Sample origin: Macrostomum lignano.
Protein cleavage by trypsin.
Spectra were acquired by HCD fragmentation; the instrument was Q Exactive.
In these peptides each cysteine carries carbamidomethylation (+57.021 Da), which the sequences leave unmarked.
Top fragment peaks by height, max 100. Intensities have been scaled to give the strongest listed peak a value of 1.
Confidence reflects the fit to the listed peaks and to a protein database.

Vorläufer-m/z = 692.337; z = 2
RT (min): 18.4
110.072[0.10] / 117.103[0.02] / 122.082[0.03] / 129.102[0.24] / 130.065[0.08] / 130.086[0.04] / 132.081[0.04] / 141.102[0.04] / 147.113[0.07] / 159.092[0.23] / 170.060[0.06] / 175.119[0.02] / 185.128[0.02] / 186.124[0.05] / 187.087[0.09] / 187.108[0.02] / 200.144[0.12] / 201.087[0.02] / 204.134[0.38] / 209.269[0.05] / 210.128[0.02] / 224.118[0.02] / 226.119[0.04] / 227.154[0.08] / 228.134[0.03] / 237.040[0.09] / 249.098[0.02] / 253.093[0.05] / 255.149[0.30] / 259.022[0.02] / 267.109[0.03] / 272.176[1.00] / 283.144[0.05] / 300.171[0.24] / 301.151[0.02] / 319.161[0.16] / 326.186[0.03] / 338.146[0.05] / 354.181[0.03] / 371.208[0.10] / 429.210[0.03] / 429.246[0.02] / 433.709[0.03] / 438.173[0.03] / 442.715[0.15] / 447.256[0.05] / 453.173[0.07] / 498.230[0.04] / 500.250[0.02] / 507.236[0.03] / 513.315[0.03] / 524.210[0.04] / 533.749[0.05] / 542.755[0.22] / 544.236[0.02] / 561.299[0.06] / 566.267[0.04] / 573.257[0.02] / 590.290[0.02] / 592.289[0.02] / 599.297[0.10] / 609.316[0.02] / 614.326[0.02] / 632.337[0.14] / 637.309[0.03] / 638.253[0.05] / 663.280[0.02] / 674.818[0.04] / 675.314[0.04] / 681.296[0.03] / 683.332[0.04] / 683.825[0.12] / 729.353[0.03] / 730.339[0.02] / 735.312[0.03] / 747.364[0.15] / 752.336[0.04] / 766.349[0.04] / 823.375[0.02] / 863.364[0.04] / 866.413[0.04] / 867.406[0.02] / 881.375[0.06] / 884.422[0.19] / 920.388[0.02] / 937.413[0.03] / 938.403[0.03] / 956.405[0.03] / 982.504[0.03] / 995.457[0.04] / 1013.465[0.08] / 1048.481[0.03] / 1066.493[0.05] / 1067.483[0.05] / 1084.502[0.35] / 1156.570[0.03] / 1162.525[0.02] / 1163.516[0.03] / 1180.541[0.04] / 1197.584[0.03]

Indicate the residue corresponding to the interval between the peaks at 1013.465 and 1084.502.
They sit 71.037 apart, and that matches alanine (A) (residue mass 71.037).

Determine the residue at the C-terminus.
Residue: lysine (K).

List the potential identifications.
WIAEHDANKDGK
Probability: 99%

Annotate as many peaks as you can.
- 110.072: immonium H
- 129.102: y1-H2O
- 130.086: y1-NH3
- 147.113: y1
- 159.092: immonium W
- 185.128: int. IA
- 186.124: y2-H2O
- 187.108: y2-NH3
- 201.087: int. AE
- 204.134: y2
- 249.098: int. EH-H2O
- 253.093: int. HD
- 267.109: int. EH
- 272.176: a2
- 300.171: b2
- 301.151: y3-H2O
- 319.161: y3
- 338.146: int. AEH
- 371.208: b3
- 429.210: int. DANK
- 429.246: y4-H2O
- 433.709: y8-H2O²⁺
- 438.173: int. HDAN
- 442.715: y8²⁺
- 447.256: y4
- 453.173: int. AEHD
- 498.230: y9-H2O²⁺
- 500.250: b4
- 507.236: y9²⁺
- 533.749: y10-H2O²⁺
- 542.755: y10²⁺
- 561.299: y5
- 590.290: y11-H2O²⁺
- 599.297: y11²⁺
- 609.316: a5
- 614.326: y6-H2O
- 632.337: y6
- 637.309: b5
- 683.332: precursor-H2O²⁺
- 683.825: precursor-NH3²⁺
- 729.353: y7-H2O
- 730.339: y7-NH3
- 747.364: y7
- 752.336: b6
- 823.375: b7
- 866.413: y8-H2O
- 884.422: y8
- 920.388: b8-NH3
- 937.413: b8
- 995.457: y9-H2O
- 1013.465: y9
- 1048.481: b9-NH3
- 1066.493: y10-H2O
- 1067.483: y10-NH3
- 1084.502: y10
- 1162.525: b10-H2O
- 1163.516: b10-NH3
- 1180.541: b10
- 1197.584: y11

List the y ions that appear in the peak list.
y1, y2, y3, y4, y5, y6, y7, y8, y9, y10 and y11.

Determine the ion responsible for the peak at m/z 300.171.
m/z 300.171 is labelled b2, which refers to the first 2 residues (WI), charge 1+.

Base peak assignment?
The ion a2 gives the peak at m/z 272.176; it corresponds to the first 2 residues (WI), charge 1+, minus CO.

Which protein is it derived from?
Calmodulin (A0A1I8J5Z2), residues 119 to 130; it is shared, with other genes numbering 1.